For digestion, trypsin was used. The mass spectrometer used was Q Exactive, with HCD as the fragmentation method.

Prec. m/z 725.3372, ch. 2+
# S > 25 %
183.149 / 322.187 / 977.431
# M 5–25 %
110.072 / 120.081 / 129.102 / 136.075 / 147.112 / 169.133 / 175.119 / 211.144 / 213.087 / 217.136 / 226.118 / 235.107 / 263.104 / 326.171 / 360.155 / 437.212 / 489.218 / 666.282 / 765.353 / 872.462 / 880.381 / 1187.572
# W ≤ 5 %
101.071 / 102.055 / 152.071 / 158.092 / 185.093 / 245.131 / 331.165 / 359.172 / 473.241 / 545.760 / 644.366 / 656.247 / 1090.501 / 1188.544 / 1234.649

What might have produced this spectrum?
FDPLPDVNDDFR
Probability: 99%
Also possible: n/a

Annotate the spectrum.
977.431,y8
183.149,int PL-CO
322.187,y2
765.353,y6
120.081,imm(F)
489.218,y8^2
211.144,int PL
360.155,b3
263.104,b2
213.087,int DP
1187.572,y10
880.381,y7
175.119,y1
235.107,a2
666.282,y5
326.171,int DPL
437.212,y3
158.092,y1-NH3
545.760,y9^2
1090.501,y9
185.093,int DP-CO
473.241,b4
656.247,int PDVNDD

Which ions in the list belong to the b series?
b2, b3 and b4.

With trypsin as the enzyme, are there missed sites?
No, none.

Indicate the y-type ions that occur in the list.
y1, y2, y3, y5, y6, y7, y8, y9 and y10.

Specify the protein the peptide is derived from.
Elongation factor G (fusA, E6MJ20, Pseudoramibacter alactolyticus), residues 508 to 519.